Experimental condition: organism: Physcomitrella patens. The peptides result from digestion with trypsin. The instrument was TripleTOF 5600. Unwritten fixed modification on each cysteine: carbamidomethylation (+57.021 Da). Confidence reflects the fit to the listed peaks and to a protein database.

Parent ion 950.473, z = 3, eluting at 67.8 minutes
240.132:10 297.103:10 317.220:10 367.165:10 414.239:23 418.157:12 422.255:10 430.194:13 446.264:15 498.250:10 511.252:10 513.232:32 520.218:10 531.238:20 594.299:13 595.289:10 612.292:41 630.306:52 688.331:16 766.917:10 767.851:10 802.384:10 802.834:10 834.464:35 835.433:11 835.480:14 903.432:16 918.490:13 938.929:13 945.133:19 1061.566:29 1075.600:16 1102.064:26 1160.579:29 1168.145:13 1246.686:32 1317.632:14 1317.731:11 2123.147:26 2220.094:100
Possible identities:
#1 TDGGSLVPVRS[Phospho]PASQAGNQLSTTVEGIK [0.85]
Modifications: phosphorylation on S11; Monoisotopic mass: 2848.3968 Da; Bond coverage: 10 of 27; Precursor neutral mass: 2848.397 Da; Stretches of unproven order: T1-S5, P8-A13, S14-Q15, G17-N18, Q19-L20, S21-V24, G26-K28
Annotated peaks: y(3) 317.220, b(5) 418.157, y(4) 446.264, b(6)-H2O 513.232, b(6) 531.238, b(7)-H2O 612.292, b(7) 630.306, y(15)++ 766.917, b(16)++ 802.384, y(8) 834.464, y(21)-H3PO4++ 1061.566, y(10) 1075.600, y(21)-NH3++ 1102.064, y(12) 1246.686, b(13) 1317.632, y(13) 1317.731, y(21) 2220.094